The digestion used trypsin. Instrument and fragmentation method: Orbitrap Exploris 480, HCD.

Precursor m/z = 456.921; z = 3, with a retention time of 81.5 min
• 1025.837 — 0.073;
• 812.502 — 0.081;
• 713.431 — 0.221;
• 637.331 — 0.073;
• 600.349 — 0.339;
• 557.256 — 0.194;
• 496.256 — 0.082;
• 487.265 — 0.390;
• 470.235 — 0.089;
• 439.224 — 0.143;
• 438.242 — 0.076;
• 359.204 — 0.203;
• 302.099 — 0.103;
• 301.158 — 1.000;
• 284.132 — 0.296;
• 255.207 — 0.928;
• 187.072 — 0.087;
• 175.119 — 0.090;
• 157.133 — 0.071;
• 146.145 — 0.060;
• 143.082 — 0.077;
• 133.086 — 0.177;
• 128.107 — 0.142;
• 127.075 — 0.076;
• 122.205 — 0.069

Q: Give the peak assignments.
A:
* 175.119 = y1
* 359.204 = y3
* 487.265 = y4
* 600.349 = y5
* 713.431 = y6
* 812.502 = y7
* 143.082 = b2
* 557.256 = b6
* 470.235 = y4-NH3
* 302.099 = int(DEG)

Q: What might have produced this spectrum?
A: AADEGLVIIQSPR (secure)

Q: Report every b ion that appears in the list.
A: b2 and b6.

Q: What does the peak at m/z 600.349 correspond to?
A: The ion y5 accounts for m/z 600.349: the last 5 residues (IQSPR), charge 1+.